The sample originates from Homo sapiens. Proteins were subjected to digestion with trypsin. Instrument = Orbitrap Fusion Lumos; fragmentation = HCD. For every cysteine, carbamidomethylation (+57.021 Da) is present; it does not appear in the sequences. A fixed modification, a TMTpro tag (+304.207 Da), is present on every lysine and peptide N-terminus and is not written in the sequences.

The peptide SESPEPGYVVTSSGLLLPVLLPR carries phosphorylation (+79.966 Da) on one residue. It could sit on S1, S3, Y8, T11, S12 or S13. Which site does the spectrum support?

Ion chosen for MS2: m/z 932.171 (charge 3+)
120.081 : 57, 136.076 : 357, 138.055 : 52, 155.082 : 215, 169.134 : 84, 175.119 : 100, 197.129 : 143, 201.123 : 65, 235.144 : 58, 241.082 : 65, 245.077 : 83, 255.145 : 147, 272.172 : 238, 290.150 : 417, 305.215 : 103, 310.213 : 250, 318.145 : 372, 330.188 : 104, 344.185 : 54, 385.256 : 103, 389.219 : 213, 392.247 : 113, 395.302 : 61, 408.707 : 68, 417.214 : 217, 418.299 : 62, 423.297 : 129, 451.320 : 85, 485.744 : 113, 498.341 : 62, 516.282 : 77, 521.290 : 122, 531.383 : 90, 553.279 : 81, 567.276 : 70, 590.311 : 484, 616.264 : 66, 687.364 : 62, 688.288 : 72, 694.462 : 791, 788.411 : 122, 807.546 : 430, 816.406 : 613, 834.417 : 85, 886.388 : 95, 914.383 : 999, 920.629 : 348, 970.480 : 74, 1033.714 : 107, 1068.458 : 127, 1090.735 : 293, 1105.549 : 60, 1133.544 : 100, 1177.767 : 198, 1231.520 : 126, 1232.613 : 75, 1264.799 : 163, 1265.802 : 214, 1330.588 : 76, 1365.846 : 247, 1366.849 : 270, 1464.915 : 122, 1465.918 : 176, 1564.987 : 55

b1 at 392.247 and b2 at 521.290 can be explained by S3 but not by S1. Compatible with b3 at 688.288, b5 at 914.383 and b7 at 1068.458: S3. Not compatible: Y8. S3, not T11, is consistent with b5 at 914.383, b7 at 1068.458 and y13 at 1365.846. The modified site is S3, giving SES(+79.97)PEPGYVVTSSGLLLPVLLPR.

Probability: 99%
Peak annotations: 175.119 = y1 | 272.172 = y2 | 385.256 = y3 | 498.341 = y4 | 694.462 = y6 | 807.546 = y7 | 920.629 = y8 | 1033.714 = y9 | 1090.735 = y10 | 1177.767 = y11 | 1264.799 = y12 | 1365.846 = y13 | 1464.915 = y14 | 392.247 = b1 | 521.290 = b2 | 688.288 = b3 | 914.383 = b5 | 1068.458 = b7 | 1231.520 = b8 | 1330.588 = b9 | 255.145 = y2-NH3 | 590.311 = b3-H3PO4 | 687.364 = b4-H3PO4 | 816.406 = b5-H3PO4 | 970.480 = b7-H3PO4 | 1133.544 = b8-H3PO4 | 1232.613 = b9-H3PO4 | 886.388 = a5 | 155.082 = internal-PG | 169.134 = internal-PV-CO | 197.129 = internal-PV | 201.123 = internal-VT | 310.213 = internal-LPV | 318.145 = internal-PGY | 417.214 = internal-PGYV | 423.297 = internal-LLPV | 516.282 = internal-PGYVV | 136.076 = immonium Y | 305.215 = whole tag | 1265.802 = y12 iso1 | 1366.849 = y13 iso1 | 1465.918 = y14 iso1